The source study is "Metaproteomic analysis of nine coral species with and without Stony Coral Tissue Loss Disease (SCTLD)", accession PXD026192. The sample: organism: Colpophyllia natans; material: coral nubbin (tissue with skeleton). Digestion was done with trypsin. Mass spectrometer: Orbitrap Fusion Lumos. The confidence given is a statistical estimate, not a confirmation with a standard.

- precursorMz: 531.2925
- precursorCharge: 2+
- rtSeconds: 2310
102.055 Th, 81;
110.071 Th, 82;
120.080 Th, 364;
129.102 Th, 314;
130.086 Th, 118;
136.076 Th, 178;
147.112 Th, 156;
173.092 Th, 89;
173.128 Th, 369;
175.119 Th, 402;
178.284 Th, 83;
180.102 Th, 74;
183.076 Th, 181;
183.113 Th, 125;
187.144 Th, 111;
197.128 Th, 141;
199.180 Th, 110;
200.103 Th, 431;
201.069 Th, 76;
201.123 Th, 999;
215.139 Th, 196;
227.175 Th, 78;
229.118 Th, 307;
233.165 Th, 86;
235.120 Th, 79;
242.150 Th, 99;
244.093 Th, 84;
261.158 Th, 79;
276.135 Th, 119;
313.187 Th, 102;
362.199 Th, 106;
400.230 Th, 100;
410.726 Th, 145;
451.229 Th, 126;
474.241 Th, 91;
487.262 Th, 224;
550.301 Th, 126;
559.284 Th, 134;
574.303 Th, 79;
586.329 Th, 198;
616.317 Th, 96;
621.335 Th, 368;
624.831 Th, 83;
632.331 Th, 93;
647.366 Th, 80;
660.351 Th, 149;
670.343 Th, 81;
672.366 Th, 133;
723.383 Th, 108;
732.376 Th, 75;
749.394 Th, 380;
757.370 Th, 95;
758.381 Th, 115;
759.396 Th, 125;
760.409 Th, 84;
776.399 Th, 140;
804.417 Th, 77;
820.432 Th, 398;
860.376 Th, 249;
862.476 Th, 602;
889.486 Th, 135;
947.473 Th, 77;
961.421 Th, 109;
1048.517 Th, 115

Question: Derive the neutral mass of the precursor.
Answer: The expression (m/z − 1.00728) × 2 evaluates to 1060.570 Da.

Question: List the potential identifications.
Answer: AQLQAVFER
Conf.: confident, 99%

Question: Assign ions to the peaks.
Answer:
  175.119 y1
  451.229 y3
  550.301 y4
  621.335 y5
  749.394 y6
  862.476 y7
  200.103 b2
  313.187 b3
  487.262 y8-NH3²⁺
  183.076 b2-NH3
  102.055 imm. E
  120.080 imm. F

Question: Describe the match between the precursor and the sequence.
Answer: Calc. m/z 531.2905, error +3.7 ppm.

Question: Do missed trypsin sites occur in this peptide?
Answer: Zero.